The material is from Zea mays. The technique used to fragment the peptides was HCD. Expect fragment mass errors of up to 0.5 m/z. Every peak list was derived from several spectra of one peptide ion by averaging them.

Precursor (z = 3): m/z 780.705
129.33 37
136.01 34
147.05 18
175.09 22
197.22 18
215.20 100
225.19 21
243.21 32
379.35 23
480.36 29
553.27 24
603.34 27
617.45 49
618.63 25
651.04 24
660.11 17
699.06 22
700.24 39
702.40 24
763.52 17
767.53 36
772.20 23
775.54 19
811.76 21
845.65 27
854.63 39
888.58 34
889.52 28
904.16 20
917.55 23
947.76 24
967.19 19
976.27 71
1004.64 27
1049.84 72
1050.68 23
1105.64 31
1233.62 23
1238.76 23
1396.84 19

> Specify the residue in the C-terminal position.
R = arginine.

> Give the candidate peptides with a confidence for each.
ELFGSVSSHYQTSNSVHTFGR (0.99)

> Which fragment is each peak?
175.09 = y1, 379.35 = y3, 480.36 = y4, 917.55 = y8, 1004.64 = y9, 1105.64 = y10, 553.27 = y10(2+), 1233.62 = y11, 1396.84 = y12, 699.06 = y12(2+), 767.53 = y13(2+), 854.63 = y15(2+), 904.16 = y16(2+), 603.34 = y16(3+), 947.76 = y17(2+), 976.27 = y18(2+), 651.04 = y18(3+), 1049.84 = y19(2+), 700.24 = y19(3+), 243.21 = b2, 845.65 = y15-18(2+), 967.19 = y18-18(2+), 225.19 = b2-18, 702.40 = b7-18, 660.11 = b12-18(2+), 215.20 = a2, 617.45 = y5 or y11(2+), 136.01 = imm. Y